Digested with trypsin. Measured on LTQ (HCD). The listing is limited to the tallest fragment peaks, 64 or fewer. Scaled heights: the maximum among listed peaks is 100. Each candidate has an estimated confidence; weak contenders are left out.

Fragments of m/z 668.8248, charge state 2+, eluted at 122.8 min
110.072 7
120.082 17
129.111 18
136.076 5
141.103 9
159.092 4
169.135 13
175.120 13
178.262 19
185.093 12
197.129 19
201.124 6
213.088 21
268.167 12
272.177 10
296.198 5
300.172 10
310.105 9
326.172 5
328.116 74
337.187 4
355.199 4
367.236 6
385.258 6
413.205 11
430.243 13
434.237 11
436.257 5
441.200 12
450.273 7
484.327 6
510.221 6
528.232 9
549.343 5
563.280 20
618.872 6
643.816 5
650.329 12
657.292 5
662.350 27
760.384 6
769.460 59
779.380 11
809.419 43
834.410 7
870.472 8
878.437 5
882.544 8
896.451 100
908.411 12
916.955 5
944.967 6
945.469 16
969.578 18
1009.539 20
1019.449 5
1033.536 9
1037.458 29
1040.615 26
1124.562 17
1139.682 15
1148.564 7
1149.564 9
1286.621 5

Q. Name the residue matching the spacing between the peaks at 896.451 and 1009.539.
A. The step is 113.088; leucine or isoleucine (L/I) has residue mass 113.084 and matches it.

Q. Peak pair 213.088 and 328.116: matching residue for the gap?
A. Observed difference: 115.028. Matching residue: aspartate (D). Residue mass: 115.027.

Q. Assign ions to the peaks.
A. 175.120 = y1, 434.237 = y4, 563.280 = y5, 662.350 = y6, 809.419 = y7, 896.451 = y8, 1009.539 = y9, 1124.562 = y10, 213.088 = b2, 328.116 = b3, 441.200 = b4, 528.232 = b5, 878.437 = y8-H2O, 310.105 = b3-H2O, 510.221 = b5-H2O, 657.292 = b6-H2O, 185.093 = a2, 413.205 = a4, 201.124 = internal LS, 326.172 = internal PDL, 120.082 = imm. F

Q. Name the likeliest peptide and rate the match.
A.
* DPDLSFVEATSR - 99%
Looks chimeric with: IGFQTGLHDYGAEEVPLR/3 at m/z 668.01, with 385.258 = y3, 484.327 = y4, 870.472 = y8, 1033.536 = y9, 1148.564 = y10